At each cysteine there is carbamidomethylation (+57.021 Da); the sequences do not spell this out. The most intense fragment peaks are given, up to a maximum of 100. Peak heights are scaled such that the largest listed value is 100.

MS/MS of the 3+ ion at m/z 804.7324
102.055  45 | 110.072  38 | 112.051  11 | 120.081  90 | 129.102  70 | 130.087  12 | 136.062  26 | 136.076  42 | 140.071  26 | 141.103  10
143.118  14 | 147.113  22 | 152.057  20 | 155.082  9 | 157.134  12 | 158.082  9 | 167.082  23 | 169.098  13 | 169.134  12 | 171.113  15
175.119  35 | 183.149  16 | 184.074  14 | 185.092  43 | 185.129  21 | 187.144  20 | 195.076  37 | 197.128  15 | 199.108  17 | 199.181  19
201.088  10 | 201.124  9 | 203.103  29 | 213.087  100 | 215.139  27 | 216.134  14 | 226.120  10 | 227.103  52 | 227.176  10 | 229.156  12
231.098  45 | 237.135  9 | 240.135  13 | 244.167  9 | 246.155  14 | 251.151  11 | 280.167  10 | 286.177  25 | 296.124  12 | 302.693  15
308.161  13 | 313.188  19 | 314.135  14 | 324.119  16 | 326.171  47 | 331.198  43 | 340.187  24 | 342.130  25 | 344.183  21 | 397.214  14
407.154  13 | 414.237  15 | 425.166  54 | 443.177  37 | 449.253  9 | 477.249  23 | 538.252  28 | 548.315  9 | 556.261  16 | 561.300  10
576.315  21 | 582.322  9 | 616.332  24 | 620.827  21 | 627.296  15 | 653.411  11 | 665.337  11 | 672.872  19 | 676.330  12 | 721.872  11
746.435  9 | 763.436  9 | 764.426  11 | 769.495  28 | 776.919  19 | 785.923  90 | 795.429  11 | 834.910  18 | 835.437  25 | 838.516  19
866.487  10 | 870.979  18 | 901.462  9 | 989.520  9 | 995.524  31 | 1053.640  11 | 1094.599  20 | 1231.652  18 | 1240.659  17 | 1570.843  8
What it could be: {"ETETLAVPEIHVEQRPAT[+79.9663]PSK": "95%"}
Modifications: phosphorylation on T18; Precursor mass error: +0.8 ppm; Bonds covered: 4 of 20
Annotation: b2-H2O at 213.087, y14-H3PO4^2+ at 785.923, y1-H2O at 129.102, internal VPE at 326.171, b2 at 231.098, a1 at 102.055, y3 at 331.198, Imm-H at 110.072, b4-H2O at 443.177, y9-H3PO4 at 995.524, a2 at 203.103, y9-H2O^2+ at 538.252, internal TLA at 286.177, b3-H2O at 342.130, y11-H3PO4^2+ at 616.332, internal PEI at 340.187, internal PEIH at 477.249, y1 at 147.113, internal PEIHV at 576.315, internal ETL at 344.183, y10-H3PO4 at 1094.599, y12-H3PO4^2+ at 672.872, y3-H2O at 313.188, y11-H3PO4 at 1231.652, y14^2+ at 834.910, y16-H3PO4^2+ at 870.979, b5-H2O at 556.261, y4-H3PO4 at 414.237, b6-H2O at 627.296, internal AVPE at 397.214, y2-H2O at 216.134, internal VPE-H2O at 308.161, y1-NH3 at 130.087, y8-H3PO4 at 866.487, y6-H3PO4 at 582.322, y14-H3PO4 at 1570.843

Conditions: Material from Neurospora crassa was analysed. Sample details: strain: FGSC 2489; genotype: wild type; medium: Vogel's salts, pre-grown on 2% sucrose; treatment: glucomannodextrins; dose: 2 mM; time: 2 minute; extract: IMAC phosphopeptide enrichment. Acquisition instrument: Q Exactive.